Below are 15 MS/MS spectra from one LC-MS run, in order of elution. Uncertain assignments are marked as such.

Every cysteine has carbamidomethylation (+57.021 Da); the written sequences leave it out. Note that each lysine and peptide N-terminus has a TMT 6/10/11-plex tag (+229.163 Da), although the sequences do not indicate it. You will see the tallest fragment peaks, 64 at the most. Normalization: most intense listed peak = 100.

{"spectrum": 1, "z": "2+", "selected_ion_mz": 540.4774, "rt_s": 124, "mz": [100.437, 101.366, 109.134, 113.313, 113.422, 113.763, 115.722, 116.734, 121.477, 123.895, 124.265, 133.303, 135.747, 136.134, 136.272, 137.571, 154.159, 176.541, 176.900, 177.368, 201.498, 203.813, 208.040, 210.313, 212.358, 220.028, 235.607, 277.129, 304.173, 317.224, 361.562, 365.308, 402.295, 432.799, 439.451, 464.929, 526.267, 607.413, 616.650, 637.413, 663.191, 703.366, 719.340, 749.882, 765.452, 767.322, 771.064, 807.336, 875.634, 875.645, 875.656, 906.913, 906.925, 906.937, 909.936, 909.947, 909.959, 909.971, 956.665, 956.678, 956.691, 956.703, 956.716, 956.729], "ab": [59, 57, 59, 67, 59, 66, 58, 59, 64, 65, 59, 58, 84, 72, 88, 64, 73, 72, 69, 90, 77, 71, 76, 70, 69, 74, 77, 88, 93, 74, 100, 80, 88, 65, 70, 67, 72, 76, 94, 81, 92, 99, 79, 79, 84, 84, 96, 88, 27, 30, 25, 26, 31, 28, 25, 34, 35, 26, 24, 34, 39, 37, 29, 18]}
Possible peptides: unassigned
Neutral mass: 1078.940 Da

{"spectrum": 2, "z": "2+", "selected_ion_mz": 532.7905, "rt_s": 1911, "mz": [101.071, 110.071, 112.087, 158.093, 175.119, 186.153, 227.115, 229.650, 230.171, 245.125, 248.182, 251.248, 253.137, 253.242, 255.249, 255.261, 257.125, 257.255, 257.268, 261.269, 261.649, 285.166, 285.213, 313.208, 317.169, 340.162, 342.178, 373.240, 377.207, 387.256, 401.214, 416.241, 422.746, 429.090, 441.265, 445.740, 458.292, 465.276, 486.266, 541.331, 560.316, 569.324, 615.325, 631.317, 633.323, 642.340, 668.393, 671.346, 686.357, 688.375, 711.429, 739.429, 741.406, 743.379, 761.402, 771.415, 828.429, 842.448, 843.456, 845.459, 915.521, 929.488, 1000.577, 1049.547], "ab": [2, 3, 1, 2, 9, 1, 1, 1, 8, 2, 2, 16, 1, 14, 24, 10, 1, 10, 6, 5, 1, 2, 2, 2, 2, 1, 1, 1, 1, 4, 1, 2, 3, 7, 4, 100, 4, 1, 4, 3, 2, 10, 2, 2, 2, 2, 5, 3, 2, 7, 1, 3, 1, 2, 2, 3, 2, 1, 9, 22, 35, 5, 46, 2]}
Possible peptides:
1. M(ox)QQVASR, 65%
2. anything else, 35%
Neutral mass: 1063.566 Da
Assignments: 569.324 b(3)-CH4SO; 175.119 y(1); 230.171 whole tag; 688.375 y(6); 668.393 b(4)-CH4SO; 441.265 b(2)-CH4SO; 739.429 b(5)-CH4SO; 671.346 y(6)-NH3; 245.125 y(2)-NH3; 158.093 y(1)-NH3; 633.323 b(3); 560.316 y(5); 101.071 immonium Q; 112.087 immonium R-NH3; 377.207 b(1)

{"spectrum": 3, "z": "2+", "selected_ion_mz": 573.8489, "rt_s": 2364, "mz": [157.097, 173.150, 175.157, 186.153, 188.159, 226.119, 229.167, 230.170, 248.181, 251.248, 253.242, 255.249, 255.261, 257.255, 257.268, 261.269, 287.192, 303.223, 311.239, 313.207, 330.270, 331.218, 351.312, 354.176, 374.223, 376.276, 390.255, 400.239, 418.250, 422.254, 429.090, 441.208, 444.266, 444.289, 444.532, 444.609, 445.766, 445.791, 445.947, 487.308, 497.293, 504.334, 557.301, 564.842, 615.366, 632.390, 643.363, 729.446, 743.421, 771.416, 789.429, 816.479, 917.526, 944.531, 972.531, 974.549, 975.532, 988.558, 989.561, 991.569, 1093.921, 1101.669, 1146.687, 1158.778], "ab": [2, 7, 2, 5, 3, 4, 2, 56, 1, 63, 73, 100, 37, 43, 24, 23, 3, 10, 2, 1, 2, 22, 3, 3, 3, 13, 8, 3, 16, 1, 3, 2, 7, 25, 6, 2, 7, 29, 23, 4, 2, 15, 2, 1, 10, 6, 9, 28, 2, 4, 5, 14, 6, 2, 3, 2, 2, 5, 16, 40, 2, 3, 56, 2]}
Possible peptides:
1. TSPAGQK, 70%
2. anything else, 30%
Neutral mass: 1145.683 Da
Assignments: 230.170 whole tag; 1146.687 parent; 729.446 y(5); 331.218 b(1); 418.250 b(2); 504.334 y(2); 816.479 y(6); 376.276 y(1); 615.366 y(4)-NH3; 303.223 a(1); 643.363 b(5); 390.255 a(2); 632.390 y(4); 771.416 b(6); 487.308 a(3); 400.239 b(2)-H2O; 743.421 a(6); 497.293 b(3)-H2O; 564.842 parent-H2O 2+

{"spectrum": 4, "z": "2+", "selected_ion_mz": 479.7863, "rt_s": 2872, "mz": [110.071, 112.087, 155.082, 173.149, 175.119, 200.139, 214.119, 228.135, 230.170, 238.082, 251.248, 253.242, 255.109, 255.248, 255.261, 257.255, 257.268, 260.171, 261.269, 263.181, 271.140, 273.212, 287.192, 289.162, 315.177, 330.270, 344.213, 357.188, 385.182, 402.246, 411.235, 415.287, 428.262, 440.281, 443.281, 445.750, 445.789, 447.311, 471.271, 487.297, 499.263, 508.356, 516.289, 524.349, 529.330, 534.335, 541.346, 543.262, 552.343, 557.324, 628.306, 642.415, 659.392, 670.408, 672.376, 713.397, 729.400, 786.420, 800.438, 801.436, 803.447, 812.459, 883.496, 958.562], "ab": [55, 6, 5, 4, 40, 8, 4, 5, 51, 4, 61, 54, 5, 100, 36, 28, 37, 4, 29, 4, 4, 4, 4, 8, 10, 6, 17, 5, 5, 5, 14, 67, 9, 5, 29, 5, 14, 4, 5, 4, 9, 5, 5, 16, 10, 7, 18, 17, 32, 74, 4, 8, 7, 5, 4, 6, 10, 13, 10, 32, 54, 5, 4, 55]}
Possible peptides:
1. GGVNINR, 85%
2. anything else, 15%
Cleavages seen: 6 of 6
Neutral mass: 957.558 Da
Assignments: 557.324 b(4); 415.287 a(3); 958.562 parent; 230.170 whole tag; 175.119 y(1); 443.281 b(3); 344.213 b(2); 529.330 a(4); 499.263 y(4)-NH3; 642.415 a(5); 289.162 y(2); 112.087 immonium R-NH3; 516.289 y(4); 670.408 b(5); 471.271 parent-NH3 2+; 402.246 y(3); 271.140 internal GVN; 672.376 y(6); 287.192 b(1)

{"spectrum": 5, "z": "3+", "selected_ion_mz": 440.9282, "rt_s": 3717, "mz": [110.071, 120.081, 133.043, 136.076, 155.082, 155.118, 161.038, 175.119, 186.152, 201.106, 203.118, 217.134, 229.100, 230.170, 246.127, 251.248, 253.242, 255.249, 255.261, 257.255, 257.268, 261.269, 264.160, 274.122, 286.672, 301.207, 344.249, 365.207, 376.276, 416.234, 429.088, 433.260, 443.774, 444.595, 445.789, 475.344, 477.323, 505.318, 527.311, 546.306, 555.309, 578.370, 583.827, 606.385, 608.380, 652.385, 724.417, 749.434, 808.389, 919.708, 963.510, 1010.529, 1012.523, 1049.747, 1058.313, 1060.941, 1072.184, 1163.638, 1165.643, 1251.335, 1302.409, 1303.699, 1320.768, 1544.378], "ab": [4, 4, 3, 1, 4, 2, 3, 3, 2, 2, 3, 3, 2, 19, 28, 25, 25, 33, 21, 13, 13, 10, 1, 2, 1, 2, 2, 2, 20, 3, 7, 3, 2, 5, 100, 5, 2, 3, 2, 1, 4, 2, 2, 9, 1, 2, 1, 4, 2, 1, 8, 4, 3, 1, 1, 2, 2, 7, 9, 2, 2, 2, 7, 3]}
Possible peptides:
1. ADRPFEK, 90%
Cleavages seen: 6 of 6
Neutral mass: 1319.763 Da
Assignments: 376.276 y(1); 230.170 whole tag; 1320.768 parent; 120.081 immonium F; 555.309 b(3)-NH3; 749.434 y(4); 416.234 b(2); 505.318 y(2); 652.385 y(3); 301.207 b(1); 286.672 b(3) 2+

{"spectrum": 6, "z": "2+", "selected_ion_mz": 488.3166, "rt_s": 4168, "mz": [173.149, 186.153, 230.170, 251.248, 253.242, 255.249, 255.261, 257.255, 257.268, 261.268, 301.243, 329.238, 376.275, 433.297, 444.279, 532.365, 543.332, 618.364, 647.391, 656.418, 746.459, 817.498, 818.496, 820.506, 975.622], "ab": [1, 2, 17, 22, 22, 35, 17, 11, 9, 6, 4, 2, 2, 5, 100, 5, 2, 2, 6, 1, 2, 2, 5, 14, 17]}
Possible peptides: no reliable match
Neutral mass: 974.619 Da

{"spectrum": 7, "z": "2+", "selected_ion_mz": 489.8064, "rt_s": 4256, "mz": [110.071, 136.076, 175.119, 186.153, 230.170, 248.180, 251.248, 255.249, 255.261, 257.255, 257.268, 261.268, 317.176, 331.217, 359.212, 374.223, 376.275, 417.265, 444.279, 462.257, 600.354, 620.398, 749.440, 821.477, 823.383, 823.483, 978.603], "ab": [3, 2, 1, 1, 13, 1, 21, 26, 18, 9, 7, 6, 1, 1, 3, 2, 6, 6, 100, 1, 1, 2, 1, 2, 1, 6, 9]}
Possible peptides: no peptide assigned
Neutral mass: 977.598 Da

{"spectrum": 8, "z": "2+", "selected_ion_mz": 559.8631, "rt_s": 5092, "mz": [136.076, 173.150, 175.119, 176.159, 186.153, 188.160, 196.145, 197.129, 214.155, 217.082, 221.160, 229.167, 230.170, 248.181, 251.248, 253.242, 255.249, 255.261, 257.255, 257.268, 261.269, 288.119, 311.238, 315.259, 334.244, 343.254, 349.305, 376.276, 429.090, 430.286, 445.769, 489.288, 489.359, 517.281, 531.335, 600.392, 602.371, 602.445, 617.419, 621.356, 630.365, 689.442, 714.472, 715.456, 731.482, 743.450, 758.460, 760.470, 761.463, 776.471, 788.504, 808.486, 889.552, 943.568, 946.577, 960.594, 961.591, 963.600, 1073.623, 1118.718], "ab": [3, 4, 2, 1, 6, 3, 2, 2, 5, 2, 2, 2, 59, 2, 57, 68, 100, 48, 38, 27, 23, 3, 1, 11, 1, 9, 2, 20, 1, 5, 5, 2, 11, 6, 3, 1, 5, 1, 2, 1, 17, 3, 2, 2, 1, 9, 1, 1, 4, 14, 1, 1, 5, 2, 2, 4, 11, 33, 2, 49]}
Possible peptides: unidentified
Neutral mass: 1117.712 Da

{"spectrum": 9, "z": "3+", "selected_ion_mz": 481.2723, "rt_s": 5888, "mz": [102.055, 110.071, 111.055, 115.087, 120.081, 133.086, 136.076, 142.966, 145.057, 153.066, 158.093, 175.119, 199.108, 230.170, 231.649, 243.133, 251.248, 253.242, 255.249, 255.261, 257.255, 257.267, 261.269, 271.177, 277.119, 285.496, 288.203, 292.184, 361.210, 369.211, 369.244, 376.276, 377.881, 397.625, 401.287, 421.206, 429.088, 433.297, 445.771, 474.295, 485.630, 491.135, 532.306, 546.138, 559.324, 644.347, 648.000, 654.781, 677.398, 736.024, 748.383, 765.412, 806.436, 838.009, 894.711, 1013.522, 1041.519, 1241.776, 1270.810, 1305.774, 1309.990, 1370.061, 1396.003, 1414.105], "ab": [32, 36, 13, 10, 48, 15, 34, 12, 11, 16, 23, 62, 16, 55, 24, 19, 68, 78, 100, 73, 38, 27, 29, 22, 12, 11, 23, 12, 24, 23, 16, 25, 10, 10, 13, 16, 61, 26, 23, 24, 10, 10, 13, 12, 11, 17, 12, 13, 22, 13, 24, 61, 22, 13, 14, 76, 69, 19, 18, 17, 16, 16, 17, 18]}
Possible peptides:
1. RYSEFELLR, 85%
2. anything else, 15%
Cleavages seen: 5 of 8
Neutral mass: 1440.795 Da
Assignments: 1013.522 a(6); 1041.519 b(6); 175.119 y(1); 765.412 b(4); 230.170 whole tag; 120.081 immonium F; 136.076 immonium Y; 102.055 immonium E; 748.383 b(4)-NH3; 288.203 y(2); 158.093 y(1)-NH3; 677.398 y(5); 271.177 y(2)-NH3; 806.436 y(6); 401.287 y(3); 532.306 b(2)-NH3

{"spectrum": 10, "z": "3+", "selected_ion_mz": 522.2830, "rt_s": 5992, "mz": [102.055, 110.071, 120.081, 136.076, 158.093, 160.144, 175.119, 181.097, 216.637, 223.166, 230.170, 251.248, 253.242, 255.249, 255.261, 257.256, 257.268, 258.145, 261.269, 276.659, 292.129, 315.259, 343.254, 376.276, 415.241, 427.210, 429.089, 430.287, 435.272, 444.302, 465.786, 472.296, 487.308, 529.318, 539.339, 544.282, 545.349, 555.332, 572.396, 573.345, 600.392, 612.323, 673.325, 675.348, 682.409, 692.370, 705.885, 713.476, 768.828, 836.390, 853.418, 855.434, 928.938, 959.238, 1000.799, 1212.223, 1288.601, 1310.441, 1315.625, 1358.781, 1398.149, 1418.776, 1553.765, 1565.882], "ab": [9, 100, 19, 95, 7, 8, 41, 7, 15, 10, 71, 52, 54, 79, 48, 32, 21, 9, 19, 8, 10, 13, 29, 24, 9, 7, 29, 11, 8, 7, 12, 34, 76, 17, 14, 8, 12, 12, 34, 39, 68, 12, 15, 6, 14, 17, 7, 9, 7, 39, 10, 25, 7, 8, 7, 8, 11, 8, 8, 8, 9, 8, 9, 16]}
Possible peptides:
1. LETHYQEFLR, 95%
Cleavages seen: 7 of 9
Neutral mass: 1563.827 Da
Assignments: 110.071 immonium H; 136.076 immonium Y; 230.170 whole tag; 175.119 y(1); 573.345 b(3); 472.296 b(2); 343.254 b(1); 855.434 y(6); 120.081 immonium F; 692.370 y(5); 315.259 a(1); 545.349 a(3); 555.332 b(3)-H2O; 102.055 immonium E; 435.272 y(3); 158.093 y(1)-NH3; 444.302 a(2); 675.348 y(5)-NH3

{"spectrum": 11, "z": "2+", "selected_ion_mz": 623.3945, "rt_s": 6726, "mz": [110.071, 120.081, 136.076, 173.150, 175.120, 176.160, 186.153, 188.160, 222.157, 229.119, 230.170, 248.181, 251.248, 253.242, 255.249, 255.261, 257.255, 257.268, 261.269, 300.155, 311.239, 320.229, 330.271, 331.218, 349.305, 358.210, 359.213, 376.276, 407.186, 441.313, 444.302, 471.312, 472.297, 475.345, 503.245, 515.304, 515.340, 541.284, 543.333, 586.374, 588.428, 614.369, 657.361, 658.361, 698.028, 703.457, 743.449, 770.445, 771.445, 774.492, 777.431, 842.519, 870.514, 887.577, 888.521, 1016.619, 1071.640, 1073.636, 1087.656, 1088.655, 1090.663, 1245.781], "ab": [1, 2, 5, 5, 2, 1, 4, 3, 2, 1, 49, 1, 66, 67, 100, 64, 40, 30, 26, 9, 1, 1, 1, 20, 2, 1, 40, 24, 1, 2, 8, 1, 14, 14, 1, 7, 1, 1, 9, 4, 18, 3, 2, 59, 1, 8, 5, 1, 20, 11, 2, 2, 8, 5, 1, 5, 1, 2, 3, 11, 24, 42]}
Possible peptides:
1. EIADLVK, 90%
Cleavages seen: 6 of 6
Neutral mass: 1244.774 Da
Assignments: 658.361 b(4); 230.170 whole tag; 1245.781 parent; 359.213 b(1); 376.276 y(1); 771.445 b(5); 331.218 a(1); 588.428 y(3); 472.297 b(2); 475.345 y(2); 774.492 y(5); 543.333 b(3); 300.155 internal IAD; 703.457 y(4); 444.302 a(2); 870.514 b(6); 743.449 a(5); 887.577 y(6); 842.519 a(6); 515.340 a(3)
Probably co-isolated: LGDVYVNDAFGTAHR [z=3] - 175.120 y(1); 515.304 b(3); 541.284 y(5); 614.369 b(4); 777.431 b(5)

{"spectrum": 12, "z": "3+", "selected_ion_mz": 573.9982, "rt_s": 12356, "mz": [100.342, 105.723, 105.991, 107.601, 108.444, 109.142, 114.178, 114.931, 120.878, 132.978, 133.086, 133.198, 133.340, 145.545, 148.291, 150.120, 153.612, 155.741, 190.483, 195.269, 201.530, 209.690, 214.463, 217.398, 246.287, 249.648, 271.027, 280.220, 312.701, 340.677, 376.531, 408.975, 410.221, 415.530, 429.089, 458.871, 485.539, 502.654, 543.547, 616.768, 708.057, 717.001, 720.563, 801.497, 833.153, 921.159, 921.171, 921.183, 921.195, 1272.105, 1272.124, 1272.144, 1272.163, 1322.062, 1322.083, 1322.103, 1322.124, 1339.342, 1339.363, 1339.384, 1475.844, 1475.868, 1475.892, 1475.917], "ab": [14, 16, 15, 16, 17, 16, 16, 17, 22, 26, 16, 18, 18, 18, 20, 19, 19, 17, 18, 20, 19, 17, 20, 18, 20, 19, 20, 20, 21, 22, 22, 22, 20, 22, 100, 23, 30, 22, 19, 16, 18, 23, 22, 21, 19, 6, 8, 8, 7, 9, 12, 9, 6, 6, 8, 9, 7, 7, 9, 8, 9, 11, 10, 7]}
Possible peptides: no reliable match
Neutral mass: 1718.973 Da

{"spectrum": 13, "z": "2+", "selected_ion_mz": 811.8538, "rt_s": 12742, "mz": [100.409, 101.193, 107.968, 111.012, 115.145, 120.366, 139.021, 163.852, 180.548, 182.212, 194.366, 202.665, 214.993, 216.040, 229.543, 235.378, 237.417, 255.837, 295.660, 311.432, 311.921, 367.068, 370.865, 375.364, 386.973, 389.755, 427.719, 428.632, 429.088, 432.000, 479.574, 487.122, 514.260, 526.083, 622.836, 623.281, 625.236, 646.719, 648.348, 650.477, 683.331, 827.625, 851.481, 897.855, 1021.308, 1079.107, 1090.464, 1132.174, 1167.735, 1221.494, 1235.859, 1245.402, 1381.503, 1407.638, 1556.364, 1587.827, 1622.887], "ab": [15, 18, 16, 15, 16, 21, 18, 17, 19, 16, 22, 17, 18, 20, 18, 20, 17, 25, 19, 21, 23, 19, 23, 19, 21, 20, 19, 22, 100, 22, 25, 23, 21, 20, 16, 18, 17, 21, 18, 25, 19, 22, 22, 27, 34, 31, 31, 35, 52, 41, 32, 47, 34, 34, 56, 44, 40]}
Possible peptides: none found
Neutral mass: 1621.693 Da

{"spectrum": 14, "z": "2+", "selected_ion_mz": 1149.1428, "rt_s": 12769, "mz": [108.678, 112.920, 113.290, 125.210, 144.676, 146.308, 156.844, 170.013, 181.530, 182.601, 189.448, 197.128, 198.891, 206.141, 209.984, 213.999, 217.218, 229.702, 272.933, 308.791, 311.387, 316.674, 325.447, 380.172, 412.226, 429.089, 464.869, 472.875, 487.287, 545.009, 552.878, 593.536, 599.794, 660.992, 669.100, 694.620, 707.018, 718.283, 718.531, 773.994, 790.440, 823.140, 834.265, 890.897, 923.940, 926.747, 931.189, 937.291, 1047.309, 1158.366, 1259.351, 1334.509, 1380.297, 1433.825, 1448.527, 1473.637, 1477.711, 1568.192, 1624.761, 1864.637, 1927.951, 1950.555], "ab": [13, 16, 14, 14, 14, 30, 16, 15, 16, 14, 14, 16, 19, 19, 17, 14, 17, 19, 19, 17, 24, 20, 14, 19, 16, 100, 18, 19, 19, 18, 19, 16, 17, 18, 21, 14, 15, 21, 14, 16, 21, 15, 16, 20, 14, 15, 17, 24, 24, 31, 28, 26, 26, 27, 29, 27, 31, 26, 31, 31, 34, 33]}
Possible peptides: not identified
Neutral mass: 2296.271 Da

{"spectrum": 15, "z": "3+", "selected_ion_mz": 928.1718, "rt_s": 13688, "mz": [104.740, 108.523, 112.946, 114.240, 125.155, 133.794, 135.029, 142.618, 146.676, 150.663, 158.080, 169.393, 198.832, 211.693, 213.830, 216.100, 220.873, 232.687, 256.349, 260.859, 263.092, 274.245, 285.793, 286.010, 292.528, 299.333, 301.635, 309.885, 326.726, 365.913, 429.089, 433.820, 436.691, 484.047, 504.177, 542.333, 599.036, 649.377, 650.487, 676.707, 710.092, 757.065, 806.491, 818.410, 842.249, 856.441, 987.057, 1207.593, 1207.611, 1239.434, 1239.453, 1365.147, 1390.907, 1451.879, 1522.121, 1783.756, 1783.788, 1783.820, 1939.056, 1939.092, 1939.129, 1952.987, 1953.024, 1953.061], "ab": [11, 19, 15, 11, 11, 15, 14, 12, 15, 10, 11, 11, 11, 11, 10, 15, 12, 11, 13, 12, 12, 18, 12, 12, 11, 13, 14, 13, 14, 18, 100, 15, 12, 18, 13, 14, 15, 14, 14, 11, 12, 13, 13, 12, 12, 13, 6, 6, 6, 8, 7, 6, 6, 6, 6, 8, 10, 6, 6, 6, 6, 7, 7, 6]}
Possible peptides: no peptide assigned
Neutral mass: 2781.494 Da

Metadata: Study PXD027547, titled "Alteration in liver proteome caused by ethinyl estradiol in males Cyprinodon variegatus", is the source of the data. Sample species: Cyprinodon variegatus. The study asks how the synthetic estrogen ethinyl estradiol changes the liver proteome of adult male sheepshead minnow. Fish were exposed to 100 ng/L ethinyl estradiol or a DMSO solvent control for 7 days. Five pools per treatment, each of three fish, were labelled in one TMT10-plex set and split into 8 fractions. The sample: run type: fraction series; material: liver; sex: male; TMT mix: 5 ethinyl estradiol 100 ng/L pools and 5 solvent control (DMSO) pools; time: 7 days exposure. The proteins were cleaved with trypsin. Tandem mass spectra were obtained on LTQ Orbitrap Elite.